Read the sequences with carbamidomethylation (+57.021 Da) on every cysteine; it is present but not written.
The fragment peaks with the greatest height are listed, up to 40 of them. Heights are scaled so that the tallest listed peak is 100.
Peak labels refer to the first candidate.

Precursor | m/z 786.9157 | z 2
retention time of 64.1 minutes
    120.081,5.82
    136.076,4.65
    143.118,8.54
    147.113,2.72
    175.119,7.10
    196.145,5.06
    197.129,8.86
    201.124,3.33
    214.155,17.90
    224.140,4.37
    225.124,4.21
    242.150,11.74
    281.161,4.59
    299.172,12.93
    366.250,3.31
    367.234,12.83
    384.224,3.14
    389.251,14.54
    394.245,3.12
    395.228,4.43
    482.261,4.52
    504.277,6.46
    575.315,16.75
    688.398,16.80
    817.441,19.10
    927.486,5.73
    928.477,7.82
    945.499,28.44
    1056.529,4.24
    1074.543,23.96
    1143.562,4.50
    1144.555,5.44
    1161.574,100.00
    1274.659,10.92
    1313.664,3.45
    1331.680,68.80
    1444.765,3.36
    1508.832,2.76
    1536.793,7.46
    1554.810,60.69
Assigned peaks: 175.119 y1, 389.251 y3, 504.277 y4, 575.315 y5, 688.398 y6, 817.441 y7, 945.499 y8, 1074.543 y9, 1161.574 y10, 1274.659 y11, 1331.680 y12, 1444.765 y13, 242.150 b2, 299.172 b3, 927.486 y8-18, 928.477 y8-17, 1056.529 y9-18, 1143.562 y10-18, 1144.555 y10-17, 1313.664 y12-18, 224.140 b2-18, 225.124 b2-17, 281.161 b3-18, 394.245 b4-18, 395.228 b4-17, 482.261 b5-17, 214.155 a2, 201.124 int(IS)
Possible sequences: {"QLGISEQEIADTLR": 0.99}
Chemical formula: C66H113N19O25
Precursor mass error: +0.9 ppm
Bonds covered: 12 of 13
Neutral mass: 1571.817 Da
Order not shown by the fragments: T12-L13

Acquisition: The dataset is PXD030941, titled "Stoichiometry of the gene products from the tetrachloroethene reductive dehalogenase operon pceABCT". Proteins were cut into peptides with trypsin. Spectra from Orbitrap Exploris 480.